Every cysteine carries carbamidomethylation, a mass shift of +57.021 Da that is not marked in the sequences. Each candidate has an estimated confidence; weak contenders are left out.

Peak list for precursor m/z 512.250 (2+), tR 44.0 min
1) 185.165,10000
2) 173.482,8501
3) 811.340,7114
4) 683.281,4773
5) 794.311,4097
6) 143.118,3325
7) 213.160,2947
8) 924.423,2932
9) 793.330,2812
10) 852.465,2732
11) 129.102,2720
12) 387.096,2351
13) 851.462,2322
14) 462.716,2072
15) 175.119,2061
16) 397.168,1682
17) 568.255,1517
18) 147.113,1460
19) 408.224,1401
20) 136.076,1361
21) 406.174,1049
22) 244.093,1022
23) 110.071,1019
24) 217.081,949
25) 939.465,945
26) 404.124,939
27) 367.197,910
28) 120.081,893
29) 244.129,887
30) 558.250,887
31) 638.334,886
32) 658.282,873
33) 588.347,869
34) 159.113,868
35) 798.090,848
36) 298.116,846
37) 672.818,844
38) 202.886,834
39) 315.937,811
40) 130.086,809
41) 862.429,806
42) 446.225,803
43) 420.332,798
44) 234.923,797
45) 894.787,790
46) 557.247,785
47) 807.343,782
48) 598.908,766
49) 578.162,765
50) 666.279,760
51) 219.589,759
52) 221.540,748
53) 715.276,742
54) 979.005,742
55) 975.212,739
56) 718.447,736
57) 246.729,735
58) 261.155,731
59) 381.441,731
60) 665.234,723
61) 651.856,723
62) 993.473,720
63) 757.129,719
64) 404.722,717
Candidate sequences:
  VLQDCFNK 99%
Modified residues: only the fixed ones
Formula: C44H70N12O14S
Calculated monoisotopic mass: 1022.4855 Da
Backbone bonds with an ion: 7 of 7
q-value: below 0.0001
Protein: Microtubule-associated protein EB1 (CHLRE_17g741200v5, Q84TR5)
Observed mass: 1022.485 Da
Labelled peaks:
| m/z | ion |
|---|---|
| 120.081 | immonium F |
| 129.102 | y1-H2O |
| 130.086 | y1-NH3 |
| 147.113 | y1 |
| 185.165 | a2 |
| 213.160 | b2 |
| 244.093 | int(QD) |
| 244.129 | y2-NH3 |
| 261.155 | y2 |
| 397.168 | y6-H2O^2+ |
| 404.124 | int(QDC) |
| 406.174 | y6^2+ |
| 408.224 | y3 |
| 462.716 | y7^2+ |
| 568.255 | y4 |
| 683.281 | y5 |
| 793.330 | y6-H2O |
| 794.311 | y6-NH3 |
| 811.340 | y6 |
| 924.423 | y7 |

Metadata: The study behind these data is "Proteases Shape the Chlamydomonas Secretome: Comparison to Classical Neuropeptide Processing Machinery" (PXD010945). The specimen is from Chlamydomonas reinhardtii. Conditions of this sample: material: soluble secretome of mating gametes; extract: SDS-PAGE gel slice, tryptic digest. The peptides come from proteins digested with trypsin. Peptides were fragmented with HCD and the spectra were recorded on Orbitrap Fusion.